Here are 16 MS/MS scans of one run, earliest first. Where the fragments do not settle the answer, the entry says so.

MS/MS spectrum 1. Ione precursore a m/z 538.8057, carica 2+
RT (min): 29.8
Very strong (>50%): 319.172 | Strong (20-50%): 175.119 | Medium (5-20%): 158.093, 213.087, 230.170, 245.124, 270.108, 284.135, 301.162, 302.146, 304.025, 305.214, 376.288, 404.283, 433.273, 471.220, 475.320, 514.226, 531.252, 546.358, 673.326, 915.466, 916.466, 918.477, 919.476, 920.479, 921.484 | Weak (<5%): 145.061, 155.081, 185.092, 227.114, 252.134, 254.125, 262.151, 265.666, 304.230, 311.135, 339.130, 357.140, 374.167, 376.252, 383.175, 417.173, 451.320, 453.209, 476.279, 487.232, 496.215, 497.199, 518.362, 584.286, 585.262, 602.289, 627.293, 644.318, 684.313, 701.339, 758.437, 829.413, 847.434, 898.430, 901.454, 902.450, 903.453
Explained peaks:
m/z 145.061: int. GS
m/z 158.093: y1-NH3+
m/z 175.119: y1+
m/z 185.092: int. PD-CO
m/z 213.087: int. PD
m/z 245.124: y2-NH3+
m/z 262.151: y2+
m/z 270.108: int. PDG
m/z 301.162: y3-H2O+
m/z 302.146: y3-NH3+
m/z 305.214: whole tag
m/z 319.172: y3+
m/z 357.140: int. PDGS
m/z 376.288: a1+
m/z 404.283: b1+
m/z 417.173: y4-NH3+
m/z 475.320: b2+
m/z 514.226: y5-NH3+
m/z 518.362: a3+
m/z 531.252: y5+
m/z 546.358: b3+
m/z 585.262: y6-NH3+
m/z 602.289: y6+
m/z 673.326: y7+
m/z 758.437: b5+
Proposed sequence: [+304.2071]-VAAPDGSR - 99%

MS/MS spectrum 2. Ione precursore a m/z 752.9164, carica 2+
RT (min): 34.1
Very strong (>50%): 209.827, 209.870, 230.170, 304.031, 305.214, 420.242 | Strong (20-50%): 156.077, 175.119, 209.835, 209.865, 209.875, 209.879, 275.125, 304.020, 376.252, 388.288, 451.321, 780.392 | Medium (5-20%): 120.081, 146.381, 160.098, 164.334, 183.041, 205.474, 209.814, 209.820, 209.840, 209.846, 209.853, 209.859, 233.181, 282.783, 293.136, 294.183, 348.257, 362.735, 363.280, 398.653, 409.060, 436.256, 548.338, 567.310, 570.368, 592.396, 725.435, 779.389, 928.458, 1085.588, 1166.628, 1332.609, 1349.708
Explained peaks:
m/z 120.081: F immonium
m/z 156.077: y1+
m/z 275.125: y2-H2O+
m/z 293.136: y2+
m/z 305.214: whole tag
m/z 420.242: b1+
m/z 567.310: b2+
m/z 725.435: y3+
m/z 779.389: b4+
m/z 780.392: b4+ isotope
Proposed sequence: [+304.2071]-DFPDK[+304.2071]HH selected as M+1 - 98%

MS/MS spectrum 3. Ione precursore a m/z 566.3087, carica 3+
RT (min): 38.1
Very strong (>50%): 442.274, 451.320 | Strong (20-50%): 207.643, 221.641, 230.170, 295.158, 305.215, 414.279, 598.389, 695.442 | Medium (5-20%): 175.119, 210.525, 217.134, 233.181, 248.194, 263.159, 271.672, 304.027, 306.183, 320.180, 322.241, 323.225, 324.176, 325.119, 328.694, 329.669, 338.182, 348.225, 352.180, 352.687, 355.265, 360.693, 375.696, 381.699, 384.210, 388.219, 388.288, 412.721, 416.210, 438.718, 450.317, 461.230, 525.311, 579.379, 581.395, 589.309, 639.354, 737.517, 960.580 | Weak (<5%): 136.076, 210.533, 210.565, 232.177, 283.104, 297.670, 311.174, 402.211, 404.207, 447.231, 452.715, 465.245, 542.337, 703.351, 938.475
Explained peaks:
m/z 221.641: b1++
m/z 295.158: b2++
m/z 305.215: whole tag
m/z 348.225: y3++
m/z 352.180: b3++
m/z 414.279: a1+
m/z 416.210: b4++
m/z 442.274: b1+
m/z 451.320: y1+
m/z 525.311: b2-CH4SO+
m/z 589.309: b2+
m/z 598.389: y2+
m/z 639.354: b3-CH4SO+
m/z 695.442: y3+
m/z 703.351: b3+
m/z 938.475: b6-CH4SO+
Proposed sequence: [+304.2071]-HM[+15.9949]NQGNPFK[+304.2071] - 99%

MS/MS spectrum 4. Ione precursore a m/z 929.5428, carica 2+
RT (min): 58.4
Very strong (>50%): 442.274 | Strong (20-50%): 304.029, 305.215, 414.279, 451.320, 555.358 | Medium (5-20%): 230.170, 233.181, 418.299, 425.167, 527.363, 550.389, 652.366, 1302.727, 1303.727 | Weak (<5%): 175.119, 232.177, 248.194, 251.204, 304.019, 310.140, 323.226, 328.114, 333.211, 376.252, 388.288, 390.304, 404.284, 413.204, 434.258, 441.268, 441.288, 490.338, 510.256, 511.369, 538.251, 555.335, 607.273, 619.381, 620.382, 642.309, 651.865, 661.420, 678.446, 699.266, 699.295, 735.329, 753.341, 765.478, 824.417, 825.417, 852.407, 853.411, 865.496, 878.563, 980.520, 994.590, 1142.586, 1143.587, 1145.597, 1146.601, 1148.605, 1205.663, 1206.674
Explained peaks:
m/z 305.215: whole tag
m/z 310.140: int. PPD
m/z 328.114: int. PDD
m/z 414.279: a1+
m/z 425.167: int. PPDD
m/z 442.274: b1+
m/z 451.320: y1+
m/z 527.363: a2+
m/z 538.251: int. PPDDL
m/z 550.389: y2+
m/z 555.358: b2+
m/z 651.865: y9++
m/z 652.366: y9++ isotope
m/z 661.420: y3-NH3+
m/z 678.446: y3+
m/z 765.478: y4+
m/z 878.563: y5+
m/z 1205.663: y8+
m/z 1206.674: y8+ isotope
m/z 1302.727: y9+
m/z 1303.727: y9+ isotope
Proposed sequence: [+304.2071]-HLPPDDLSQVK[+304.2071] selected as M+1 - 99%

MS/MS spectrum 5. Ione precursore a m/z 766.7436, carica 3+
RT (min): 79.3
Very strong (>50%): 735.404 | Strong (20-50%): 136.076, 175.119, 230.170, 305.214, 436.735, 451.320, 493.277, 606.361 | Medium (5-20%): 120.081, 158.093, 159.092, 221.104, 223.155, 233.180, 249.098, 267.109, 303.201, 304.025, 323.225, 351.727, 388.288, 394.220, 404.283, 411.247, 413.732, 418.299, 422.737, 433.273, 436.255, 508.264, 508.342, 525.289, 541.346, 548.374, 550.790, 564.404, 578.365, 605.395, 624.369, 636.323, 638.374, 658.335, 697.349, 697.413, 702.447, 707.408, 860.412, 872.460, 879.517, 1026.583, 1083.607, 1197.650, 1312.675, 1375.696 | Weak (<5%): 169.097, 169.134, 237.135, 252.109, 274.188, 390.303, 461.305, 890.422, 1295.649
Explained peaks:
m/z 120.081: F immonium
m/z 158.093: y1-NH3+
m/z 175.119: y1+
m/z 237.135: int. HV
m/z 249.098: int. EH-H2O
m/z 252.109: int. NH
m/z 267.109: int. EH
m/z 274.188: y2+
m/z 305.214: whole tag
m/z 394.220: y3-NH3+
m/z 411.247: y3+
m/z 436.255: b1+
m/z 436.735: b5++
m/z 493.277: b2+
m/z 508.264: y4-NH3+
m/z 525.289: y4+
m/z 550.790: b7++
m/z 578.365: a3+
m/z 606.361: b3+
m/z 636.323: b9++
m/z 638.374: y5+
m/z 707.408: a4+
m/z 735.404: b4+
m/z 872.460: b5+
m/z 879.517: y7+
m/z 1026.583: y8+
m/z 1083.607: y9+
m/z 1197.650: y10+
m/z 1295.649: y11-NH3+
m/z 1312.675: y11+
Proposed sequence: [+304.2071]-MGLEHIDNGFLQLNHVR selected as M+1 - 99%

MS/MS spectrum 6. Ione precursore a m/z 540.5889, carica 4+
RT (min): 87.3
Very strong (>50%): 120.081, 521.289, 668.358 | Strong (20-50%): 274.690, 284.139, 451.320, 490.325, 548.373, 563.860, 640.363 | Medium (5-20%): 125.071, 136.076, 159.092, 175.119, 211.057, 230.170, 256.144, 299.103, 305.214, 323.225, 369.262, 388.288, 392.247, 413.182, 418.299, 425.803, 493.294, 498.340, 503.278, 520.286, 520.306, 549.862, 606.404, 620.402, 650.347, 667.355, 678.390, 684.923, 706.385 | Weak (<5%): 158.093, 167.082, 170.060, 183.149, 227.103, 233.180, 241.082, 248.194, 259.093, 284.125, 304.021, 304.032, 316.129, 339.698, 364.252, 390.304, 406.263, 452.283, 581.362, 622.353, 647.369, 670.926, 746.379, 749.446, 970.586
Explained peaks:
m/z 120.081: F immonium
m/z 274.690: y2++
m/z 305.214: whole tag
m/z 369.262: b1++
m/z 425.803: b2++
m/z 451.320: y1+
m/z 490.325: b3++
m/z 548.373: y2+
m/z 563.860: b4++
m/z 620.402: b5++
m/z 684.923: b6++
m/z 749.446: b7++
Proposed sequence: [+304.2071]-K[+304.2071]IEFIEELPK[+304.2071] selected as M+1 - 99%

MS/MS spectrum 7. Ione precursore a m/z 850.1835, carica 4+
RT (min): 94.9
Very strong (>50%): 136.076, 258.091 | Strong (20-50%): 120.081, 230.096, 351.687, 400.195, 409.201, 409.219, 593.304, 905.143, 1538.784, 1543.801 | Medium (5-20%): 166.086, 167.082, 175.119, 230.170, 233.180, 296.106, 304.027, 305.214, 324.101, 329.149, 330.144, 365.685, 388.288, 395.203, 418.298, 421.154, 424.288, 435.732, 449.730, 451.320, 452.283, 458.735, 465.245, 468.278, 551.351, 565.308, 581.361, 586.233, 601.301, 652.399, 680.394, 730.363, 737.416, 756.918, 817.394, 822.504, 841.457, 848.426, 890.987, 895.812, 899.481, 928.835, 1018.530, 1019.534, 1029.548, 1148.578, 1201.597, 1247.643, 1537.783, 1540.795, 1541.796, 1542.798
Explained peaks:
m/z 120.081: F immonium
m/z 136.076: Y immonium
m/z 166.086: y1+
m/z 305.214: whole tag
m/z 329.149: y2+
m/z 365.685: b3++
m/z 400.195: b4-H2O++
m/z 409.201: b4++
m/z 421.154: int. PC[+57.0215]Y
m/z 449.730: b5-H2O++
m/z 458.735: b5++
m/z 465.245: b1+
m/z 565.308: a2+
m/z 586.233: y4+
m/z 593.304: b2+
m/z 601.301: b8++
m/z 730.363: b3+
m/z 817.394: b4+
m/z 890.987: b10++
m/z 905.143: b18+++
m/z 1029.548: b6+
m/z 1201.597: b8+
Proposed sequence: [+304.2071]-C[+57.0215]QHSVLGDFK[+304.2071]PYRPGQAYVPC[+57.0215]YF - 99%

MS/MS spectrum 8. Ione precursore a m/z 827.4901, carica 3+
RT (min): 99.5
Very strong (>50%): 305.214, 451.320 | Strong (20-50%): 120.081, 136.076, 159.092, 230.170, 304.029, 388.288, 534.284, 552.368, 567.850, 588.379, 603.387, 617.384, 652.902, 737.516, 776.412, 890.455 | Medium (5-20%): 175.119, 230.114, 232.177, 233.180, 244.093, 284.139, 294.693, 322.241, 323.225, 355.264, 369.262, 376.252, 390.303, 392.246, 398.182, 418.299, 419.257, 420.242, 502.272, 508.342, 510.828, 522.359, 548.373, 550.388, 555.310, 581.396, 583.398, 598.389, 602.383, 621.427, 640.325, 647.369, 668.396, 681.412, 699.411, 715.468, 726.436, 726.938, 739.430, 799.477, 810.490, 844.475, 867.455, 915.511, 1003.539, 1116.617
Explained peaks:
m/z 120.081: F immonium
m/z 136.076: Y immonium
m/z 159.092: W immonium
m/z 305.214: whole tag
m/z 369.262: b1++
m/z 398.182: int. PWN
m/z 451.320: y1+
m/z 510.828: b3++
m/z 552.368: y2+
m/z 567.850: b4++
m/z 617.384: b5++
m/z 652.902: b6++
m/z 681.412: y3+
m/z 726.436: b7++
m/z 726.938: b7++ isotope
m/z 737.516: b1+
m/z 844.475: y4+
m/z 915.511: y5+
Proposed sequence: [+304.2071]-K[+304.2071]PWNVAFLAYETK[+304.2071] selected as M+1 - 99%

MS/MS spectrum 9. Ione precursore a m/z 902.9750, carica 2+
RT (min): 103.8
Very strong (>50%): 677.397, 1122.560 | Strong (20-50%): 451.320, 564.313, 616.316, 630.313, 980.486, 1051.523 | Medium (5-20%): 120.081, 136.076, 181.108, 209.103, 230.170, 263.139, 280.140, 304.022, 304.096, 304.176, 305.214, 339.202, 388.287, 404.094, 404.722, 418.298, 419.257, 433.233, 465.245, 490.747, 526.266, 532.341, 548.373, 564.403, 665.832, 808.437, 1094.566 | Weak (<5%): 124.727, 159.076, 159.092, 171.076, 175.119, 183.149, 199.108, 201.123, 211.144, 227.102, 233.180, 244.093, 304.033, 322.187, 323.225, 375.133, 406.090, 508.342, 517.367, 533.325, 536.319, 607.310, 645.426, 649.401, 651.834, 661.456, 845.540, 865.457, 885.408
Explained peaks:
m/z 120.081: F immonium
m/z 181.108: int. AH-CO
m/z 209.103: int. AH
m/z 244.093: int. GDA
m/z 263.139: y2+
m/z 280.140: int. AAH
m/z 304.096: int. MGD
m/z 305.214: whole tag
m/z 322.187: int. HAI
m/z 375.133: int. MGDA
m/z 465.245: b1+
m/z 536.319: a2+
m/z 564.313: b2+
m/z 630.313: b9++
m/z 649.401: a3+
m/z 665.832: b10++
m/z 677.397: b3+
m/z 808.437: b4+
m/z 865.457: b5+
m/z 980.486: b6+
m/z 1051.523: b7+
m/z 1094.566: a8+
m/z 1122.560: b8+
Proposed sequence: [+304.2071]-C[+57.0215]VLMGDAAHAIVPF - 99%

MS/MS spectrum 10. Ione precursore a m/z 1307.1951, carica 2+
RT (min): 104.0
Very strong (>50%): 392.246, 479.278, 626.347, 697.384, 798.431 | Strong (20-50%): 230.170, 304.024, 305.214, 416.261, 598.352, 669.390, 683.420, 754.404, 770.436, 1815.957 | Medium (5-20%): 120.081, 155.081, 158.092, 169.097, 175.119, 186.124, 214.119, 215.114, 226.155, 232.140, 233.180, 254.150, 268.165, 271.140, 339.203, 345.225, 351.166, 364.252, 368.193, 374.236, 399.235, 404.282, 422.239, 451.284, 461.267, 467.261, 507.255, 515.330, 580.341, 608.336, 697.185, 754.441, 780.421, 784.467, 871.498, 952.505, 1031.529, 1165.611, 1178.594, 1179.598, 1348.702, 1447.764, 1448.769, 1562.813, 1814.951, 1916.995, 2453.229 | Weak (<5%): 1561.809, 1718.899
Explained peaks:
m/z 120.081: F immonium
m/z 155.081: int. PG
m/z 158.092: y1-NH3+
m/z 169.097: int. PA
m/z 175.119: y1+
m/z 186.124: int. VN-CO
m/z 214.119: int. VN
m/z 215.114: y2-NH3+
m/z 232.140: y2+
m/z 254.150: int. PGV
m/z 268.165: int. PAV
m/z 271.140: int. GVN
m/z 305.214: whole tag
m/z 339.203: int. PAVA
m/z 345.225: y3+
m/z 364.252: a1+
m/z 368.193: int. PGVN
m/z 392.246: b1+
m/z 399.235: y4-NH3+
m/z 416.261: y4+
m/z 451.284: a2+
m/z 461.267: b2-H2O+
m/z 467.261: int. PGVNV
m/z 479.278: b2+
m/z 515.330: y5+
m/z 598.352: a3+
m/z 608.336: b3-H2O+
m/z 626.347: b3+
m/z 669.390: a4+
m/z 683.420: y7+
m/z 697.384: b4+
m/z 770.436: a5+
m/z 780.421: b5-H2O+
m/z 784.467: y8+
m/z 798.431: b5+
m/z 871.498: y9+
m/z 952.505: b7+
m/z 1031.529: y10+
m/z 1165.611: b9+
m/z 1178.594: y11+
m/z 1179.598: y11+ isotope
m/z 1348.702: y13+
m/z 1447.764: y14+
m/z 1448.769: y14+ isotope
m/z 1561.809: y15+
m/z 1562.813: y15+ isotope
m/z 1814.951: y18+
m/z 1815.957: y18+ isotope
Proposed sequence: [+304.2071]-SSFATPGVNVGLFC[+57.0215]STPAVALGR selected as M+1 - 99%

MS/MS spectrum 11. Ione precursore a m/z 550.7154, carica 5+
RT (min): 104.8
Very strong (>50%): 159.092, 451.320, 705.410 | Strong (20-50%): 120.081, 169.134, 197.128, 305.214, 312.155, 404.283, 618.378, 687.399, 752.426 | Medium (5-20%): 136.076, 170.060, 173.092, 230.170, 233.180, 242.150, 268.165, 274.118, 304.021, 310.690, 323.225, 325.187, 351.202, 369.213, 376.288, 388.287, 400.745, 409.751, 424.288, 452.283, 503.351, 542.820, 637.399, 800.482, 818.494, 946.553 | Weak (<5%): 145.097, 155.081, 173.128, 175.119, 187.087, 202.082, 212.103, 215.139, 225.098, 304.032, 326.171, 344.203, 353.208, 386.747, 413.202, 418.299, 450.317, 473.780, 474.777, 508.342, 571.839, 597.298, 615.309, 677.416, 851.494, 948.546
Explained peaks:
m/z 145.097: int. TA-CO
m/z 155.081: int. TA-H2O
m/z 159.092: W immonium
m/z 169.134: int. PV-CO
m/z 173.092: int. TA
m/z 197.128: int. PV
m/z 202.082: int. SN
m/z 212.103: int. NP
m/z 215.139: int. LT
m/z 242.150: int. LQ
m/z 268.165: int. PVA
m/z 305.214: whole tag
m/z 310.690: y2-NH3++
m/z 312.155: int. PVD
m/z 369.213: int. PVAT
m/z 376.288: a1+
m/z 404.283: b1+
m/z 413.202: int. TPVD
m/z 451.320: y1+
m/z 474.777: y5++
m/z 503.351: b2+
m/z 618.378: b3+
m/z 637.399: y2+
m/z 677.416: a4+
m/z 687.399: b4-H2O+
m/z 705.410: b4+
m/z 752.426: y3+
m/z 800.482: b5-H2O+
m/z 818.494: b5+
m/z 851.494: y4+
m/z 946.553: b6+
m/z 948.546: y5+
Proposed sequence: [+304.2071]-VVDSLQLTASNPVATPVDWK[+304.2071] selected as M+1 - 99%

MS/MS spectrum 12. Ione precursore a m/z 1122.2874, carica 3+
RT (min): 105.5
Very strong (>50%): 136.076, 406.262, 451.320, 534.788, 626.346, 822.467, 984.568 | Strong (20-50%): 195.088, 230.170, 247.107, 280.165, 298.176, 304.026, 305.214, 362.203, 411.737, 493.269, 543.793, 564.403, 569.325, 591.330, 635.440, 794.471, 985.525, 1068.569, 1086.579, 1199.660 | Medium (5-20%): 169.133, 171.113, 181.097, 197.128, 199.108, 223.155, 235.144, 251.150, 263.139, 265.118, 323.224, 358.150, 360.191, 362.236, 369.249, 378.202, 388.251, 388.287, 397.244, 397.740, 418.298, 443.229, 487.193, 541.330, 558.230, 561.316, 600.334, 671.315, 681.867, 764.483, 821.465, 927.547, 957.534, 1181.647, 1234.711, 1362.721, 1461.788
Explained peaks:
m/z 136.076: Y immonium
m/z 169.133: int. PV-CO
m/z 171.113: int. PT-CO
m/z 181.097: int. PT-H2O
m/z 195.088: int. HG
m/z 197.128: int. PV
m/z 199.108: int. PT
m/z 223.155: int. LH-CO
m/z 235.144: int. VY-CO
m/z 247.107: int. YT-H2O
m/z 251.150: int. LH
m/z 263.139: int. VY
m/z 265.118: int. YT
m/z 280.165: int. PTV-H2O
m/z 298.176: int. PTV
m/z 305.214: whole tag
m/z 358.150: int. HGY
m/z 360.191: int. PVY
m/z 378.202: int. YTL
m/z 397.244: int. PTVV
m/z 406.262: b1+
m/z 451.320: y1+
m/z 487.193: int. HGYE
m/z 541.330: a2+
m/z 561.316: y7++
m/z 564.403: y2+
m/z 569.325: b2+
m/z 626.346: b3+
m/z 635.440: y3+
m/z 764.483: y4+
m/z 794.471: a5+
m/z 822.467: b5+
m/z 927.547: y5+
m/z 957.534: a6+
m/z 984.568: y6+
m/z 985.525: b6+
m/z 1068.569: b7-H2O+
m/z 1086.579: b7+
m/z 1181.647: b8-H2O+
m/z 1199.660: b8+
m/z 1234.711: y8+
m/z 1362.721: b9+
m/z 1461.788: b10+
Proposed sequence: [+304.2071]-TYGPVYTLYVGSQPTVVLHGYEALK[+304.2071] selected as M+1 - 98%

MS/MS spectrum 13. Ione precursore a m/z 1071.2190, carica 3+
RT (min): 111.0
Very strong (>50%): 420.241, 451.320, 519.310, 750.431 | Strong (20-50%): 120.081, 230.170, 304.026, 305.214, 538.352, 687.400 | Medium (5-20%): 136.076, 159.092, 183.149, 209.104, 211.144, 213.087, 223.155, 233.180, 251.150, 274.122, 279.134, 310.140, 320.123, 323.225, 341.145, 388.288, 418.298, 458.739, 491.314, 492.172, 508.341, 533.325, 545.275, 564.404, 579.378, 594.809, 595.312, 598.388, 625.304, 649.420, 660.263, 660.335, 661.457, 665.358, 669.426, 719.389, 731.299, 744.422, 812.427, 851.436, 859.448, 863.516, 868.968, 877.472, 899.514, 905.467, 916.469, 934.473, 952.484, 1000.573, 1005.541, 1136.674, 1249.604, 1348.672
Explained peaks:
m/z 120.081: F immonium
m/z 183.149: int. LP-CO
m/z 209.104: int. AH
m/z 211.144: int. LP
m/z 213.087: int. PD
m/z 223.155: int. HL-CO
m/z 251.150: int. HL
m/z 274.122: int. IC[+57.0215]
m/z 305.214: whole tag
m/z 320.123: int. DGF
m/z 341.145: int. PAGD
m/z 420.241: b1+
m/z 451.320: y1+
m/z 491.314: a2+
m/z 519.310: b2+
m/z 538.352: y2+
m/z 687.400: b4+
m/z 744.422: b5+
m/z 750.431: y4+
m/z 859.448: b6+
m/z 863.516: y5+
m/z 916.469: b7+
m/z 1000.573: y6+
m/z 1249.604: b10+
m/z 1348.672: b11+
Proposed sequence: [+304.2071]-DVPAGDGFDAVIC[+57.0215]LGNSFAHLPDSK[+304.2071] selected as M+1 - 98%

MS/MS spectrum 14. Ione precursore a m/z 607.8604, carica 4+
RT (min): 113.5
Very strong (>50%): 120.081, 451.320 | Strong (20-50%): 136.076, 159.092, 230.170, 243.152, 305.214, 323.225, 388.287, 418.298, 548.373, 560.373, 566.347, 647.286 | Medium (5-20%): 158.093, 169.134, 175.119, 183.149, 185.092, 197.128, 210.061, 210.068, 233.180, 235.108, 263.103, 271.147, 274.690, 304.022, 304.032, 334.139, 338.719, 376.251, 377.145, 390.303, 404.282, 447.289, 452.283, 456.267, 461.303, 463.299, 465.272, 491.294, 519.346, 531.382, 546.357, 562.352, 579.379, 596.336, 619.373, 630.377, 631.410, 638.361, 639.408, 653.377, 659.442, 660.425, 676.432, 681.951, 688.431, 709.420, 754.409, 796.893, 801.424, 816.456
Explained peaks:
m/z 120.081: F immonium
m/z 305.214: whole tag
m/z 334.139: int. DFA
m/z 338.719: y3++
m/z 376.251: b1+
m/z 447.289: b2+
m/z 451.320: y1+
m/z 560.373: b3+
m/z 562.352: y2-NH3+
m/z 579.379: y2+
m/z 631.410: b4+
m/z 676.432: y3+
m/z 688.431: b5+
Proposed sequence: [+304.2071]-AALAGGTTMIIDFAIPQK[+304.2071] selected as M+2 - 80%

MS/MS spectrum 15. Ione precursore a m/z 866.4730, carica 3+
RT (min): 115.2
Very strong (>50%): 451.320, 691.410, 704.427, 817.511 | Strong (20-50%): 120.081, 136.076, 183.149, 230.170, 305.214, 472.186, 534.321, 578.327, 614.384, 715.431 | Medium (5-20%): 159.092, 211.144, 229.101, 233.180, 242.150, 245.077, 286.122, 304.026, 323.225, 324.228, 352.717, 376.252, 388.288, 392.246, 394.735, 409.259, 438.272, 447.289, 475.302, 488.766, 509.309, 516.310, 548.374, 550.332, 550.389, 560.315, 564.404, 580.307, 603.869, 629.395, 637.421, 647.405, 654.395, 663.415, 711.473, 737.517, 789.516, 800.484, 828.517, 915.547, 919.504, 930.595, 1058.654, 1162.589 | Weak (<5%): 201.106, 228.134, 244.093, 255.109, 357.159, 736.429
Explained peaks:
m/z 136.076: Y immonium
m/z 159.092: W immonium
m/z 244.093: int. GAD
m/z 286.122: int. PMG
m/z 305.214: whole tag
m/z 357.159: int. PMGA
m/z 392.246: b1+
m/z 451.320: y1+
m/z 472.186: int. PMGAD
m/z 550.332: a2+
m/z 550.389: y2+
m/z 560.315: b2-H2O+
m/z 578.327: b2+
m/z 637.421: y3+
m/z 663.415: a3+
m/z 691.410: b3+
m/z 800.484: y4+
m/z 919.504: b5+
m/z 1162.589: b8+
Proposed sequence: [+304.2071]-SWLPMGADYIIMNYSVK[+304.2071] selected as M+1 - 85%

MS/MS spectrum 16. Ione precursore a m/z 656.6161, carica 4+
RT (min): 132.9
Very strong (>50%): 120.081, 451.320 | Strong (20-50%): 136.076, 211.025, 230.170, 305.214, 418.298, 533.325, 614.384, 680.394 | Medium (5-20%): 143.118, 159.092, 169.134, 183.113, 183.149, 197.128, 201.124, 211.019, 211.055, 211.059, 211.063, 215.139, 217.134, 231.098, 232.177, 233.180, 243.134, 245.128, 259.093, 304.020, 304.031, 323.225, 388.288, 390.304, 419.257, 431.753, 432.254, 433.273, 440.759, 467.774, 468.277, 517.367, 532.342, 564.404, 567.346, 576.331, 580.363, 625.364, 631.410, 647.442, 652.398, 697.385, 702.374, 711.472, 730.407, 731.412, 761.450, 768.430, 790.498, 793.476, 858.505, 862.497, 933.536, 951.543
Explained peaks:
m/z 120.081: F immonium
m/z 136.076: Y immonium
m/z 183.113: int. LS-H2O
m/z 201.124: int. LS
m/z 215.139: int. LE-CO
m/z 217.134: int. PF-CO
m/z 231.098: int. EE-CO
m/z 243.134: int. LE
m/z 245.128: int. PF
m/z 259.093: int. EE
m/z 305.214: whole tag
m/z 390.304: a1+
m/z 418.298: b1+
m/z 451.320: y1+
m/z 533.325: b2+
m/z 614.384: y2+
m/z 652.398: a3+
m/z 680.394: b3+
m/z 761.450: y3+
m/z 793.476: b4+
m/z 858.505: y4+
m/z 862.497: b5-H2O+
m/z 933.536: b6-H2O+
m/z 951.543: b6+
Proposed sequence: [+304.2071]-LDFLSALEEVIDNPFYK[+304.2071] selected as M+2 - 99%

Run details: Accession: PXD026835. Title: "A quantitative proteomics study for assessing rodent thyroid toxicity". The sample was taken from Rattus norvegicus. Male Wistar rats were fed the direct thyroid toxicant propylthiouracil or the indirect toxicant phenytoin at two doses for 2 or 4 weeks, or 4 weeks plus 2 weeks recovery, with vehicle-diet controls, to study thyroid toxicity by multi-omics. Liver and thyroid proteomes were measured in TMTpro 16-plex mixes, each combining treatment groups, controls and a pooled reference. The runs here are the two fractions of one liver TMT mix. Tissue lysed in RIPA buffer with inhibitors; SP3 digestion with trypsin; TMTpro 16-plex labelling; two fractions; nano-LC (UltiMate 3000, NanoMate ESI) on Q Exactive HF, top-15 data-dependent acquisition. Sample details: strain: Wistar (RjHan:WI), male; material: liver; fraction: 1. Digestion of the proteins employed trypsin. MS instrument: Q Exactive HF | fragmentation: HCD.